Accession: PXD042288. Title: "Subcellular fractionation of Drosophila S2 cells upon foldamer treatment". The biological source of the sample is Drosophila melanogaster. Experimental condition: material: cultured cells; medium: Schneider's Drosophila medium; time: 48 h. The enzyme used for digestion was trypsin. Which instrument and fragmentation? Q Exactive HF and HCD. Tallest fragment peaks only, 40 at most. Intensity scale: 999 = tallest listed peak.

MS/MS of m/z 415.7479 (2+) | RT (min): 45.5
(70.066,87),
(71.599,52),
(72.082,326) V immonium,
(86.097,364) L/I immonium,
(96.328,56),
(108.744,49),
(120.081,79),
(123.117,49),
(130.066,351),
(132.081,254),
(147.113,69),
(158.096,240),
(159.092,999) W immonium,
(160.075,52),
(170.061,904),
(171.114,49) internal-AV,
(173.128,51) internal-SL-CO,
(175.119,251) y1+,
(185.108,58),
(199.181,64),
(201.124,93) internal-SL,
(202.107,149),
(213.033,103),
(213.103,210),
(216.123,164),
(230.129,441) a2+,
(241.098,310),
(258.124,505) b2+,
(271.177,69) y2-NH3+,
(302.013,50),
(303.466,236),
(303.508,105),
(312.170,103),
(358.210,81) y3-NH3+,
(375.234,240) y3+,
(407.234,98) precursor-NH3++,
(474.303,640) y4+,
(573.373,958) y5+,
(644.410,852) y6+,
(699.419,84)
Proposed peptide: WAVVSLR - 99%
Chemical formula: C39H63N11O9
Monoisotopic mass: 829.4810 Da
Precursor error: +0.3 ppm
Neutral mass: 829.481 Da
Residues the ladder does not order: S5-L6